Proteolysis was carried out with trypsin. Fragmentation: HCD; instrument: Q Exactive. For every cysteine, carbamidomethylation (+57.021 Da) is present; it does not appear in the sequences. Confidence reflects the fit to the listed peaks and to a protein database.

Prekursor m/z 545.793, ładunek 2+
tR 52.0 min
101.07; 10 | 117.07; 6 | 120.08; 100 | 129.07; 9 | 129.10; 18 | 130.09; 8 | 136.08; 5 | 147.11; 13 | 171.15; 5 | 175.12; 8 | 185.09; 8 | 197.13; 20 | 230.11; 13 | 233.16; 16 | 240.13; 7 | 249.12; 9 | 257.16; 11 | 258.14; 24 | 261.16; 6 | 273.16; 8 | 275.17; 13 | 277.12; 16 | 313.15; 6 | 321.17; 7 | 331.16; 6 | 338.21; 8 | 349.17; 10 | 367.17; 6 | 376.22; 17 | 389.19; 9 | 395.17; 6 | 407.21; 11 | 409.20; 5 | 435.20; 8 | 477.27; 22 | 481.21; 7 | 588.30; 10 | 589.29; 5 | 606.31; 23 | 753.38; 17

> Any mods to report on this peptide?
Yes (cyclisation to pyroglutamate on the N-terminus).

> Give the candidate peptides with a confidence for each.
(-17.03)-QILFETTQK
Probability: 99%
Close rivals: n/a

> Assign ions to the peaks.
120.08 imm F, 258.14 y2-NH3+, 606.31 y5+, 477.27 y4+, 197.13 a2+, 129.10 y1-H2O+, 376.22 y3+, 753.38 y6+, 233.16 internal LF-CO, 277.12 internal FE, 147.11 y1+, 230.11 internal TQ, 275.17 y2+, 257.16 y2-H2O+, 588.30 y5-H2O+, 101.07 imm Q, 249.12 internal FE-CO, 130.09 y1-NH3+, 338.21 b3+, 261.16 internal LF, 589.29 y5-NH3+

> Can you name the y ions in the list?
y1, y2, y3, y4, y5 and y6.